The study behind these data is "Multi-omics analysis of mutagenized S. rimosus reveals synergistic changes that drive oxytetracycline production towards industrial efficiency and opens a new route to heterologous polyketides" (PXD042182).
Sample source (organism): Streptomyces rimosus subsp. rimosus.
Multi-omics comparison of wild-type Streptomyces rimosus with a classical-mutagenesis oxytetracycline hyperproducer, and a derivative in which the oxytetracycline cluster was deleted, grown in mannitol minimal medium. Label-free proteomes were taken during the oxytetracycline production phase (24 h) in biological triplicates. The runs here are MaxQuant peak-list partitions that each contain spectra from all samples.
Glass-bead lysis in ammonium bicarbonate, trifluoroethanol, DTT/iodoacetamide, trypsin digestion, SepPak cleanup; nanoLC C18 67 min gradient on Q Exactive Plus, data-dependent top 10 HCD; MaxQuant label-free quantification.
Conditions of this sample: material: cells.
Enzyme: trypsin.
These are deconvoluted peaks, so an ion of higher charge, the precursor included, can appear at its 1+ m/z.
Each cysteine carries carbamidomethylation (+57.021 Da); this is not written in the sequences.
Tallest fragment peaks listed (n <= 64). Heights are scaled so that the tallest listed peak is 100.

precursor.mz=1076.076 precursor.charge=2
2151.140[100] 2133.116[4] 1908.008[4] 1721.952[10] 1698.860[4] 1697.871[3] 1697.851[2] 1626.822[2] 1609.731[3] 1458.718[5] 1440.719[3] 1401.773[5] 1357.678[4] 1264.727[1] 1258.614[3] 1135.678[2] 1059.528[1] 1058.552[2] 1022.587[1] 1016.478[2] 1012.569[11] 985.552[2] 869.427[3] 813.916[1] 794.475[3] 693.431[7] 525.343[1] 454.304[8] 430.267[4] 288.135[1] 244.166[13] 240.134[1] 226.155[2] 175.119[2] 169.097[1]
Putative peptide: ASFATSGKHELEVTPAAPLPK (very high, 99%)
Mods: none
Chemical formula: C97H155N25O30
Theoretical neutral mass: 2150.1372 Da
Intensity explained: 81%
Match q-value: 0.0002
Protein match: Aminopeptidase N (pepN1, A0ABY3YV62)
Location: 99-119
Organism: Streptomyces rimosus
Precursor neutral mass: 2150.137 Da
Residues the ladder does not order: A1-K8, P15-A16, P18-L19, P20-K21
Labelled peaks: 226.16 is y2-H2O, 240.13 is int PAA, 244.17 is y2, 288.14 is b3-H2O, 454.30 is y4, 525.34 is y5, 693.43 is y7, 794.48 is y8, 813.92 is b16(2+), 869.43 is b9-H2O, 1016.48 is b10, 1022.59 is y10, 1135.68 is y11, 1258.61 is b12, 1264.73 is y12, 1357.68 is b13, 1401.77 is y13, 1440.72 is b14-H2O, 1458.72 is b14, 1626.82 is b16, 1697.85 is b17, 1698.86 is b17 M+1, 1908.01 is b19, 2151.14 is prec